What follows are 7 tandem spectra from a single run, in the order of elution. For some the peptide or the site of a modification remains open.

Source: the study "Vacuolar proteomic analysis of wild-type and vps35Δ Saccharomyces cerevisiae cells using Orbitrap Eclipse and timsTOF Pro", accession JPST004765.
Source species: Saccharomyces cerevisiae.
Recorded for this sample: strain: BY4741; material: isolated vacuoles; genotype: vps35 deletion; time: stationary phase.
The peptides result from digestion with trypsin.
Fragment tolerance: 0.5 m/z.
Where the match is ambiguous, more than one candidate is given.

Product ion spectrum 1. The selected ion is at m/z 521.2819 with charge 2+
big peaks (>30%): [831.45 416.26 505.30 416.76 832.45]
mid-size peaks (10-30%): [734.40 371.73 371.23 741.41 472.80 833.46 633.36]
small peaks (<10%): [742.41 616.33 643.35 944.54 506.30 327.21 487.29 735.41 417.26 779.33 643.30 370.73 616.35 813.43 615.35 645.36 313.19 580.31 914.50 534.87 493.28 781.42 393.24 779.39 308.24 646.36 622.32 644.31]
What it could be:
- PLPTQPSSSK, probability 99%
Chemical formula: C45H76N12O16 | From protein: Vacuolar protein sorting-associated protein 1 (VPS1, P21576) | Neutral mass: 1040.549 Da
Peak assignments:
m/z 308.24: b3
m/z 416.26: y8^2
m/z 472.80: y9^2
m/z 487.29: y5-H2O
m/z 505.30: y5
m/z 506.30: y5+i
m/z 615.35: y6-H2O
m/z 633.36: y6
m/z 734.40: y7
m/z 735.41: y7+i
m/z 813.43: y8-H2O
m/z 831.45: y8
m/z 832.45: y8+i
m/z 944.54: y9

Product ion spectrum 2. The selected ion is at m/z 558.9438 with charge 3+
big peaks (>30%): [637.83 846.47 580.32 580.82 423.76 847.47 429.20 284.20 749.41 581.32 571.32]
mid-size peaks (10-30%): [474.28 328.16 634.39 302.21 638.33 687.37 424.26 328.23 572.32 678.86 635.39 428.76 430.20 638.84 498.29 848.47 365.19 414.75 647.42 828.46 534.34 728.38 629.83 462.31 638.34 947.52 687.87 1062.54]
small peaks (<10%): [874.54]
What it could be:
- TSLVDPDTPDTAK(+58.01)TR, probability 70%
Neutral mass: 1673.810 Da
Peak assignments:
m/z 284.20: b3-H2O
m/z 302.21: b3
m/z 423.76: y7^2
m/z 462.31: y3
m/z 474.28: y8^2
m/z 498.29: b5-H2O
m/z 580.32: y10^2
m/z 634.39: y5
m/z 637.83: y11^2
m/z 687.37: y12^2
m/z 728.38: b7
m/z 749.41: y6
m/z 846.47: y7
m/z 847.47: y7+i
m/z 947.52: y8
m/z 1062.54: y9

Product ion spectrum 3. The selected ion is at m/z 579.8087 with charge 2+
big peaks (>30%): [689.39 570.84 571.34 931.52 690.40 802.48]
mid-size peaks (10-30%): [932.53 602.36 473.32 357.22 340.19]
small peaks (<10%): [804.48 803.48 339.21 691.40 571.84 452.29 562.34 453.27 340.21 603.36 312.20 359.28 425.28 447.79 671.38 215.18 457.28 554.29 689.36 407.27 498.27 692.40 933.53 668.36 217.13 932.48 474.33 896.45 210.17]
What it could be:
- QVEISENIAR, probability 99%
Chemical formula: C48H83N15O18 | From protein: Protein IVY1 (IVY1, Q04934) | Neutral mass: 1157.603 Da | Termini: one end was not made by the enzyme
Peak assignments:
m/z 210.17: b2-H2O
m/z 339.21: b3-H2O
m/z 340.19: b3-NH3
m/z 357.22: b3
m/z 359.28: y3
m/z 452.29: b4-H2O
m/z 473.32: y4
m/z 474.33: y4+i
m/z 570.84: p-H2O^2
m/z 602.36: y5
m/z 603.36: y5+i
m/z 668.36: b6-H2O
m/z 671.38: y6-H2O
m/z 689.39: y6
m/z 690.40: y6+i
m/z 802.48: y7
m/z 803.48: y7+i
m/z 896.45: b8-NH3
m/z 931.52: y8
m/z 932.48: y8+i

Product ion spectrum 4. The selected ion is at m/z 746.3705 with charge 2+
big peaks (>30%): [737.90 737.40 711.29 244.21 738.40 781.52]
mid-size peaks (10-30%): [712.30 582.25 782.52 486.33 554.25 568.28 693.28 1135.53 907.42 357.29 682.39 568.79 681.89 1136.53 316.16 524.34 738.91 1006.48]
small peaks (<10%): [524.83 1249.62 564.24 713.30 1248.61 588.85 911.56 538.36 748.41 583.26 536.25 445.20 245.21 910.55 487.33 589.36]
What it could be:
- EGEEHEPVVEIPK, probability 99%
Chemical formula: C65H102N16O24 | Neutral mass: 1490.726 Da | Termini: one end was not made by the enzyme
Peak assignments:
m/z 244.21: y2
m/z 316.16: b3
m/z 357.29: y3
m/z 445.20: b4
m/z 486.33: y4
m/z 487.33: y4+i
m/z 524.34: y9^2
m/z 554.25: a5
m/z 564.24: b5-H2O
m/z 568.28: b10^2 or y5-NH3
m/z 582.25: b5
m/z 583.26: b5+i
m/z 588.85: y10^2
m/z 681.89: y12^2
m/z 693.28: b6-H2O
m/z 711.29: b6
m/z 712.30: b6+i
m/z 737.40: p-H2O^2
m/z 781.52: y7
m/z 907.42: b8
m/z 910.55: y8
m/z 1006.48: b9
m/z 1135.53: b10
m/z 1136.53: b10+i
m/z 1248.61: b11

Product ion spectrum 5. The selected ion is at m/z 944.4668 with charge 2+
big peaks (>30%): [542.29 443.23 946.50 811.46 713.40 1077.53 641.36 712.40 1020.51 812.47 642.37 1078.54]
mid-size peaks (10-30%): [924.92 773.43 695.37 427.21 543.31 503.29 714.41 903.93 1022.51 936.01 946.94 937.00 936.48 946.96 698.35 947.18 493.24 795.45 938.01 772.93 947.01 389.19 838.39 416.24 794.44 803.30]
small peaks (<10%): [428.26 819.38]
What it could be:
- NQAEVVAVGPGFTDANGNK, probability 90%
Chemical formula: C80H126N24O29 | From protein: 10 kDa heat shock protein, mitochondrial (HSP10, P38910) | Neutral mass: 1886.919 Da | Termini: one end was not made by the enzyme
Peak assignments:
m/z 443.23: b4
m/z 503.29: y5
m/z 542.29: b5
m/z 543.31: b5+i
m/z 641.36: b6
m/z 695.37: b7-NH3
m/z 712.40: b7
m/z 794.44: b8-NH3
m/z 811.46: b8
m/z 812.47: b8+i
m/z 1020.51: y10
m/z 1022.51: b11
m/z 1077.53: y11
m/z 1078.54: y11+i

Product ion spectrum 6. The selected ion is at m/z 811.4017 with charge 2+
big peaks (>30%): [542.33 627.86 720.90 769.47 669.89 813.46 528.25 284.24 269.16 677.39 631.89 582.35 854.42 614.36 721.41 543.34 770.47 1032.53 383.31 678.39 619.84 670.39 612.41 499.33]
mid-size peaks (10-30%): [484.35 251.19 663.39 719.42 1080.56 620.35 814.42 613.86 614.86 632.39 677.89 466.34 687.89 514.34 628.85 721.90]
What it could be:
- TLNNVARPDLC(+57.02)VSY, probability 80%
Neutral mass: 1620.789 Da
Peak assignments:
m/z 251.19: y2-H2O
m/z 269.16: y2
m/z 514.34: a5
m/z 528.25: y4
m/z 542.33: b5
m/z 543.34: b5+i
m/z 627.86: b11^2
m/z 677.39: b12^2
m/z 720.90: b13^2
m/z 769.47: b7
m/z 770.47: b7+i
m/z 1080.56: y9

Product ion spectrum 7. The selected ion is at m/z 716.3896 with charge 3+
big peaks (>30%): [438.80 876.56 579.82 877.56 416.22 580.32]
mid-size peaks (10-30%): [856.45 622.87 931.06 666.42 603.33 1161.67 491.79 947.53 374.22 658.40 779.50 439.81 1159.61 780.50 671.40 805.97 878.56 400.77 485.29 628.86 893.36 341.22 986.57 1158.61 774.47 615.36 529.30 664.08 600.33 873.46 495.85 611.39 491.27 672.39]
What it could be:
- SAQELAK(+58.01)SLGDIPLFLTSAK, probability 70%
Neutral mass: 2146.147 Da
Peak assignments:
m/z 416.22: b4
m/z 438.80: y8^2
m/z 529.30: b5
m/z 579.82: b11^2
m/z 600.33: b6
m/z 628.86: y12-H2O^2
m/z 664.08: y18^3
m/z 666.42: y6
m/z 774.47: y14^2
m/z 779.50: y7
m/z 805.97: b15-H2O^2
m/z 856.45: b8-NH3
m/z 873.46: b8
m/z 876.56: y8
m/z 877.56: y8+i
m/z 931.06: y17^2
m/z 986.57: b9
m/z 1158.61: b11
m/z 1161.67: y11